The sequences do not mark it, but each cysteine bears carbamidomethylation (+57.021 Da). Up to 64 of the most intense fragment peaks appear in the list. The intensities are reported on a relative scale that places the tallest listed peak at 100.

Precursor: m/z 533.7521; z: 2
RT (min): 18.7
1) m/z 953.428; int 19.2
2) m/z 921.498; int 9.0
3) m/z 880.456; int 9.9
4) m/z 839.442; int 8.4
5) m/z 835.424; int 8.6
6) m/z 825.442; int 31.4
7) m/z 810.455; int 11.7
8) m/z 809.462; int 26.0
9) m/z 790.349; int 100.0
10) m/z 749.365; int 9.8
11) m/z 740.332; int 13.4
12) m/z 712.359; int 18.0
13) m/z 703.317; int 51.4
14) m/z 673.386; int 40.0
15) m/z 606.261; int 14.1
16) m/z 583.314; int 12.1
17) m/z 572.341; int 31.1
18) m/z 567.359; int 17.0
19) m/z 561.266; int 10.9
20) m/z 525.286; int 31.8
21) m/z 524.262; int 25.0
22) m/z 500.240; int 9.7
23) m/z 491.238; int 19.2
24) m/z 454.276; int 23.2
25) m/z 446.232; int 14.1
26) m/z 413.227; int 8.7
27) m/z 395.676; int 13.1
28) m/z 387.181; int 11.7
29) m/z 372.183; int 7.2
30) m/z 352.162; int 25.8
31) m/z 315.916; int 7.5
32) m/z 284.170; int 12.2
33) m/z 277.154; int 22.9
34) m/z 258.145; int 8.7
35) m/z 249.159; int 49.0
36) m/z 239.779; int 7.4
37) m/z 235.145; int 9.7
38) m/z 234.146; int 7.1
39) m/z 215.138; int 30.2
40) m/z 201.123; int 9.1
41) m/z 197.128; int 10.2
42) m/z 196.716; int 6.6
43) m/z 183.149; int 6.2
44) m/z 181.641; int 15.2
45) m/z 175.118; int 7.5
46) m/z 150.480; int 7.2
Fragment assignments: 175.118 = y1, 491.238 = y4, 606.261 = y5, 703.317 = y6, 352.162 = y6++, 790.349 = y7, 395.676 = y7++, 277.154 = b2, 249.159 = a2
Possible sequences:
1. LYSPDCGVR (confidence 0.99)
Theoretical neutral mass: 1065.4913 Da; Precursor error: -1.6 ppm; Share of listed intensity explained: 36%; Bonds covered: 5 of 8; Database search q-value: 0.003; Protein: Transmembrane E3 ubiquitin-protein ligase 1 (TUL1, P36096); Termini: one end was not made by the enzyme; Order taken from the database: L1-Y2, C6-V8

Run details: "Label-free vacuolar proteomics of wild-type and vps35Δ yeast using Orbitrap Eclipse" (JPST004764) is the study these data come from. Origin (species): Saccharomyces cerevisiae. The sample was digested using trypsin. Run on Orbitrap Eclipse, fragmented with HCD.